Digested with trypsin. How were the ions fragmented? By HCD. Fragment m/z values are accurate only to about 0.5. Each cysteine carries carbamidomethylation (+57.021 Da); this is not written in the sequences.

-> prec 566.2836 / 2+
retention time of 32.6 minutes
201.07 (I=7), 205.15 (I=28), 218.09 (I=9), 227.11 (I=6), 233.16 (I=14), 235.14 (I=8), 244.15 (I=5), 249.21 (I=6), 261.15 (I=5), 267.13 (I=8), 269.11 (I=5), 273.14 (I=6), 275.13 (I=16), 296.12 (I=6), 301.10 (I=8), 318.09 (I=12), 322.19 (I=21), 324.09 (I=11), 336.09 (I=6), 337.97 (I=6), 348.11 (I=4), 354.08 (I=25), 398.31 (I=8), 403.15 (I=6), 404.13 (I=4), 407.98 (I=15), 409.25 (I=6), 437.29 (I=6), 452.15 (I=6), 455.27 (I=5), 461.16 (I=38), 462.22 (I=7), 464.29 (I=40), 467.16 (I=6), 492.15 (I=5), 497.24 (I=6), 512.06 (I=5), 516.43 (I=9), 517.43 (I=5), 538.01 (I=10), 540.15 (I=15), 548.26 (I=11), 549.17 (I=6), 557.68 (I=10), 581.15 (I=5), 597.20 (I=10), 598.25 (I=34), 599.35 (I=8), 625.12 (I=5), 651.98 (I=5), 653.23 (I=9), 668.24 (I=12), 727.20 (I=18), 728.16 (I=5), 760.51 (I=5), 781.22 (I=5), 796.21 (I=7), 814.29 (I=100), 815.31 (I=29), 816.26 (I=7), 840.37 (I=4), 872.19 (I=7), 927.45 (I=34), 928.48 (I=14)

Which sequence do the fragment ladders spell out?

The precursor sits at m/z 566.2836 with charge 2+, so the neutral mass is 1130.553 Da.

y fragments, read from the C-terminus, starting with one water and one proton (19.018):
y2 218.09: +199.07 = a gap (could be A + K/Q, in either order)
y3 275.13: +57.04 = G
y4 461.16: +186.03 = W
y5 598.25: +137.09 = H
y6 727.20: +128.95 = E
y7 814.29: +87.09 = S
y8 927.45: +113.16 = L/I
End of the y ladder to MH+: 204.11 = a gap (could be F + G, or G + M(+15.99), in either order)

Stepping through the b ions from the N-terminus, beginning from a proton (1.007):
b2 205.15: +204.14 = a gap (could be F + G, or G + M(+15.99), in either order)
b3 318.09: +112.94 = L/I

Sequence with mass gaps: {204.14}LSEHWG{199.07}. L = Leu or Ile.

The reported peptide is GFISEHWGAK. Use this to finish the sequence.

204.14: GF, 204.090 by calculation
199.07: AK, 199.132 by calculation
Calculated mass 1130.551 Da; observed 1130.553 Da.

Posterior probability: 0.99
Ion assignments: y2-NH3 = 201.07 | b2 = 205.15 | y2 = 218.09 | y3 = 275.13 | b3 = 318.09 | y4 = 461.16 | y4 isotope = 462.22 | y8++ = 464.29 | y9++ = 538.01 | y5-NH3 = 581.15 | y5 = 598.25 | y5 isotope = 599.35 | b6-H2O = 653.23 | y6 = 727.20 | y6 isotope = 728.16 | y7 = 814.29 | y7 isotope = 815.31 | y8 = 927.45 | y8 isotope = 928.48